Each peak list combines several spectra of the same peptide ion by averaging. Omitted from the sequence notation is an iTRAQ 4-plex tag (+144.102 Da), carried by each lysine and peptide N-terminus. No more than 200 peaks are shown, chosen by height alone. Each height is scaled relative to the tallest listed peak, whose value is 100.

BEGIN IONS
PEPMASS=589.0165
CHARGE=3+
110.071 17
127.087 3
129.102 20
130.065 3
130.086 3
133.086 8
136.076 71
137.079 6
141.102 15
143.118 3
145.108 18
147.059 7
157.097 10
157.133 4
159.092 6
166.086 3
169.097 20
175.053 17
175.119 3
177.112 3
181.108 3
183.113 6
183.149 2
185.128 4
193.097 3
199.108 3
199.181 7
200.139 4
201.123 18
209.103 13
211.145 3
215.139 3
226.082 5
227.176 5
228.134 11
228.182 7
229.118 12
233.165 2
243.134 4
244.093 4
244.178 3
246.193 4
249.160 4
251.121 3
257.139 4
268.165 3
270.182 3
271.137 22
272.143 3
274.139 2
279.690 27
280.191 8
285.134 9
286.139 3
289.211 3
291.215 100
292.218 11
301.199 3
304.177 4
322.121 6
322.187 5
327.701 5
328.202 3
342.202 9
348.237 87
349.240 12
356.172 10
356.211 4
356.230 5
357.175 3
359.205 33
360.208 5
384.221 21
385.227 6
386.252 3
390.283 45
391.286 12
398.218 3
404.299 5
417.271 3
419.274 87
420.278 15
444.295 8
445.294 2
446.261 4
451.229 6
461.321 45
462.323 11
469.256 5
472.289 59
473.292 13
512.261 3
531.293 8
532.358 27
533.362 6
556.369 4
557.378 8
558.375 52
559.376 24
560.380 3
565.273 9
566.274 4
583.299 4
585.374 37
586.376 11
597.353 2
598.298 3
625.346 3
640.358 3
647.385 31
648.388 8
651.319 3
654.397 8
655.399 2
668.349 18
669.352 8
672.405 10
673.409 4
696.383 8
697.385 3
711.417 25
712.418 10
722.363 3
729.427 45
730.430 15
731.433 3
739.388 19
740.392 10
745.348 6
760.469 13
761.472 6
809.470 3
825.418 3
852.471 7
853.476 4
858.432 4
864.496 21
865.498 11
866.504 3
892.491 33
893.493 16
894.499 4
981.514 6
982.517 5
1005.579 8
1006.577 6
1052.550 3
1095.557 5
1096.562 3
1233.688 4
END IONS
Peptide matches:
1. VDLISGYILDIAGK 0.99
Elemental formula: C76[13C]6H137N17[15N]2O23 | Monoisotopic mass: 1764.0277 Da | Explained intensity: 56% | Residues whose order the peaks leave open: none
Assignments: 291.215 is y1; 348.237 is y2; 419.274 is y3; 532.358 is y4; 647.385 is y5; 760.469 is y6; 244.178 is b1; 359.205 is b2; 472.289 is b3; 585.374 is b4; 672.405 is b5; 729.427 is b6; 892.491 is b7; 1005.579 is b8; 1233.688 is b10; 654.397 is b5-H2O; 711.417 is b6-H2O; 444.295 is a3; 557.378 is a4; 864.496 is a7; 157.133 is int. IA-CO; 183.113 is int. IS-H2O; 185.128 is int. IA; 199.181 is int. LI-CO; 201.123 is int. IS; 227.176 is int. LI; 229.118 is int. DL; 342.202 is int. DLI; 357.175 is int. DIAG; 136.076 is imm Y; 145.108 is tag ion; 137.079 is imm Y isotope; 292.218 is y1 isotope; 349.240 is y2 isotope; 360.208 is b2 isotope; 420.278 is y3 isotope; 445.294 is a3 isotope; 473.292 is b3 isotope; 533.362 is y4 isotope; 586.376 is b4 isotope; 648.388 is y5 isotope; 655.399 is b5-H2O isotope; 673.409 is b5 isotope; 712.418 is b6-H2O isotope; 730.430 is b6 isotope; 731.433 is b6 2nd isotope; 761.472 is y6 isotope; 865.498 is a7 isotope; 866.504 is a7 2nd isotope; 893.493 is b7 isotope; 894.499 is b7 2nd isotope; 1006.577 is b8 isotope

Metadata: The sample analysed here came from Plasmodium falciparum. Spectra were acquired by HCD fragmentation.